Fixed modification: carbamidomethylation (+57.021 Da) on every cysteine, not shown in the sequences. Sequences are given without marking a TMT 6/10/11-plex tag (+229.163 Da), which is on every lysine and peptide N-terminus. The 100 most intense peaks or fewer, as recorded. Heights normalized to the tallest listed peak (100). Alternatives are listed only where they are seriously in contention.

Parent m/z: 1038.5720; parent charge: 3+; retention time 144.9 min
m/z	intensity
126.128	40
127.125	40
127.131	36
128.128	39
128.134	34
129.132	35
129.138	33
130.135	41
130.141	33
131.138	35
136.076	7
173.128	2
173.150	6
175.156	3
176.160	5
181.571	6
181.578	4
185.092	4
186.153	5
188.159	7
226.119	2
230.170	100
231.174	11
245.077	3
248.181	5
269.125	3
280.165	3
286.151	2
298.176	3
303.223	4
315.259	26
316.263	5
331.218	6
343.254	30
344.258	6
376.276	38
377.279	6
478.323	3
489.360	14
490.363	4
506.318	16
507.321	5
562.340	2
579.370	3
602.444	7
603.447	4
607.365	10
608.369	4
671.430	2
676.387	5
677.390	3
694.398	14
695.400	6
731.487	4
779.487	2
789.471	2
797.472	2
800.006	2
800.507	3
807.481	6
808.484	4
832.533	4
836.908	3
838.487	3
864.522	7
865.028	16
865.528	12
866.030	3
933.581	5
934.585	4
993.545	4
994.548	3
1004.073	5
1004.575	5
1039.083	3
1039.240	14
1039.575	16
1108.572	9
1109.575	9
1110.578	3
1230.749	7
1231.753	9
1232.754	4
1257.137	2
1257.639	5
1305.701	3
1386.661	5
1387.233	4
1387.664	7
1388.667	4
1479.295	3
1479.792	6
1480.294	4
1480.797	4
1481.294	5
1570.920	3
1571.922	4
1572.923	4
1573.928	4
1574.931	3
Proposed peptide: IYTSIGEDYDERVLPSITTEILK [99%]
Theoretical neutral mass: 3112.6949 Da
Matched intensity: 80%
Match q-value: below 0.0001
From protein: Prohibitin 1 (Phb1, P67778)
Position in protein: 106-128
Precursor neutral mass: 3112.694 Da
Order not fixed by the main ion series: G6-E7, Y9-D10, R12-L14, P15-I17
Peak identities:
m/z 376.276: y1
m/z 489.360: y2
m/z 602.444: y3
m/z 731.487: y4
m/z 832.533: y5
m/z 933.581: y6
m/z 1230.749: y9
m/z 800.006: y12^2+
m/z 864.522: y13^2+
m/z 343.254: b1
m/z 506.318: b2
m/z 607.365: b3
m/z 694.398: b4
m/z 807.481: b5
m/z 993.545: b7
m/z 1108.572: b8
m/z 1386.661: b10
m/z 676.387: b4-H2O
m/z 789.471: b5-H2O
m/z 315.259: a1
m/z 478.323: a2
m/z 579.370: a3
m/z 779.487: a5
m/z 185.092: PS internal
m/z 245.077: ED internal
m/z 280.165: LPS-H2O internal
m/z 286.151: ER internal
m/z 298.176: LPS internal
m/z 136.076: immonium Y
m/z 230.170: tag ion
m/z 126.128: tag reporter
m/z 127.125: tag reporter
m/z 127.131: tag reporter
m/z 128.128: tag reporter
m/z 128.134: tag reporter
m/z 129.132: tag reporter
m/z 129.138: tag reporter
m/z 130.135: tag reporter
m/z 130.141: tag reporter
m/z 131.138: tag reporter
m/z 231.174: tag ion M+1
m/z 316.263: a1 M+1
m/z 344.258: b1 M+1
m/z 377.279: y1 M+1
m/z 490.363: y2 M+1
m/z 507.321: b2 M+1
m/z 603.447: y3 M+1
m/z 608.369: b3 M+1
m/z 677.390: b4-H2O M+1
m/z 695.400: b4 M+1
m/z 800.507: y12^2+ M+1
m/z 808.484: b5 M+1
m/z 934.585: y6 M+1
m/z 994.548: b7 M+1
m/z 1109.575: b8 M+1
m/z 1110.578: b8 M+2
m/z 1231.753: y9 M+1
m/z 1232.754: y9 M+2
m/z 1387.664: b10 M+1
m/z 1388.667: b10 M+2

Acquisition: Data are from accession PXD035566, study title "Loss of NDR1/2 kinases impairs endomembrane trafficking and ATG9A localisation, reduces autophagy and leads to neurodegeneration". Sample source (organism): Mus musculus. The sample: strain: C57BL/6J background; material: hippocampus; time: postnatal day 20; extract: total proteome (phospho-enrichment flow-through), high-pH reversed-phase fraction; tmt mix: 5 control and 5 Ndr1/2 double knockout hippocampi; fraction: high-pH fraction 4. The digest was prepared with trypsin. Instrument and fragmentation method: Orbitrap Eclipse, HCD.